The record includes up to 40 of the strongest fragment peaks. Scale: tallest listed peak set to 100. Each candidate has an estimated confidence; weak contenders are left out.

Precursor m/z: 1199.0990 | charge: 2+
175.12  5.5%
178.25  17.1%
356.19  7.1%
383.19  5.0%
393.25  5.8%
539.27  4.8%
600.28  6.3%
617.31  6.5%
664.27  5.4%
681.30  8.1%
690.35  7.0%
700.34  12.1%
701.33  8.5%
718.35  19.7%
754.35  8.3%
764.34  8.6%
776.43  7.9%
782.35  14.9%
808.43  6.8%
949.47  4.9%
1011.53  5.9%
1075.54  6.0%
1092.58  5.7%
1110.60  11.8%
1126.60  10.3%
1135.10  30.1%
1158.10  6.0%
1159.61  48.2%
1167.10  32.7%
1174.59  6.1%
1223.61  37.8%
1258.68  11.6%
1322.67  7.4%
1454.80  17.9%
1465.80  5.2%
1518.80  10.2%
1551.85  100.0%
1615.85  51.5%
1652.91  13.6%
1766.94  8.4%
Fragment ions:
y1 175.12
y10 1223.61
y11 1322.67
y13 1518.80
y14 1615.85
y14 2+ 808.43
b6 681.30
b7 782.35
b11 1174.59
y8-CH4SO 949.47
y10-CH4SO 1159.61
y11-CH4SO 1258.68
y13-CH4SO 1454.80
y14-CH4SO 1551.85
y14-CH4SO 2+ 776.43
y15-CH4SO 1652.91
y16-CH4SO 1766.94
b4-CH4SO 356.19
b6-CH4SO 617.31
b6-NH3 664.27
b7-CH4SO 718.35
b7-H2O 764.34
b10-CH4SO 1011.53
b11-CH4SO 1110.60
a7 754.35
precursor-CH4SO 2+ 1167.10
PPVV internal 393.25
Candidate sequences: {"KGSM[Oxidation]FNTPPVVPIYTAM[Oxidation]ENLR": 0.90}
Intensity explained: 79% | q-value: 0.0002 | Source protein: Phosphoserine aminotransferase (serC, A0A2D3L5L3) | Location: 226-246 | Residues whose order the peaks leave open: K1-N6, P9-V10, P12-L20

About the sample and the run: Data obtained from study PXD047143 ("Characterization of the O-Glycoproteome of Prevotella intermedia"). Origin (species): Prevotella intermedia ATCC 25611 = DSM 20706. The sample: strain: ATCC 25611. Proteolysis was carried out with trypsin. Analysis was carried out on Orbitrap Fusion Lumos.